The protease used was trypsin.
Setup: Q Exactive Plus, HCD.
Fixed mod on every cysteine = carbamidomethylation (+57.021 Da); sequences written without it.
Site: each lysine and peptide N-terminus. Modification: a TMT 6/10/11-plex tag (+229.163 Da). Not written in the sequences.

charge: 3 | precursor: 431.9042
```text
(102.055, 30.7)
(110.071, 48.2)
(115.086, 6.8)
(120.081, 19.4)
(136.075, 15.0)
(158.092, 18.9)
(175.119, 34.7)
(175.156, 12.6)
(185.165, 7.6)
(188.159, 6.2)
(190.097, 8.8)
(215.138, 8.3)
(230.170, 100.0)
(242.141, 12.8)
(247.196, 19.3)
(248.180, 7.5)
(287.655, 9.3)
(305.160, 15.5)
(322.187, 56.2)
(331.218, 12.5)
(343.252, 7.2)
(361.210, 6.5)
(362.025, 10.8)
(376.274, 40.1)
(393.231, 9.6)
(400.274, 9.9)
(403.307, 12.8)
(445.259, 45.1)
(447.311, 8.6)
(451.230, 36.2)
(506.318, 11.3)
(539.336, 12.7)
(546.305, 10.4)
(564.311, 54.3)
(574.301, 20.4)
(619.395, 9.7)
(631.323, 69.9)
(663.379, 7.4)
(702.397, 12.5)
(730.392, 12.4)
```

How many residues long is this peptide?
The peptide is 9 residues long.

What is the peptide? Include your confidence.
TNEGVIEFR
Probability correct: 99%

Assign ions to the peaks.
175.119 is y1 | 322.187 is y2 | 451.230 is y3 | 564.311 is y4 | 663.379 is y5 | 331.218 is b1 | 445.259 is b2 | 574.301 is b3 | 631.323 is b4 | 730.392 is b5 | 158.092 is y1-NH3 | 305.160 is y2-NH3 | 702.397 is y6-H2O | 546.305 is a3 | 102.055 is imm E | 120.081 is imm F | 230.170 is intact tag

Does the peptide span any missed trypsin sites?
None present.

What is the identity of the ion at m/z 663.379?
The peak at m/z 663.379 belongs to y5, i.e. the last 5 residues (VIEFR), charge 1+.

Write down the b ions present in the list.
b1, b2, b3, b4 and b5.